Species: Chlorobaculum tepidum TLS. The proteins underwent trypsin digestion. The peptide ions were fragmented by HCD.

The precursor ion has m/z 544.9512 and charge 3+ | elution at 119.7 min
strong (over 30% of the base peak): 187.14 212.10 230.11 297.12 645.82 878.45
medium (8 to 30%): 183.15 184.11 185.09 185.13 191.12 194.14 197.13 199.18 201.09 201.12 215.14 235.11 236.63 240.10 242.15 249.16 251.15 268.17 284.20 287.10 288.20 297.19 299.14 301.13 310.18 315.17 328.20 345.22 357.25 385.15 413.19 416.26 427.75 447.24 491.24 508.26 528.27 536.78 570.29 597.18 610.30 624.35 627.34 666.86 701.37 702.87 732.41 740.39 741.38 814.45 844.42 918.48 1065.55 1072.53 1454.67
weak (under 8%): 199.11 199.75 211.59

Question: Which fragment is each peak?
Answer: y2 (310.18) | y3 (447.24) | y7 (878.45) | y8^2 (508.26) | y9 (1072.53) | y10^2 (610.30) | y11^2 (645.82) | b3 (230.11) | b3-18 (212.10) | int(AFGH) (413.19)

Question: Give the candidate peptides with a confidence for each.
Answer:
#1 GATLAFGHGFNIHYK, 90%

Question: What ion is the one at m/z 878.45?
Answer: Peak at m/z 878.45, assigned y7: the last 7 residues (GFNIHYK), charge 1+.

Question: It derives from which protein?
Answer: Ketol-acid reductoisomerase (NADP(+)) (ilvC, Q8KER7), residues 100 to 114.

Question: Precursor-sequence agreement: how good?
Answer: The expected m/z is 544.9476, making the error +6.7 ppm.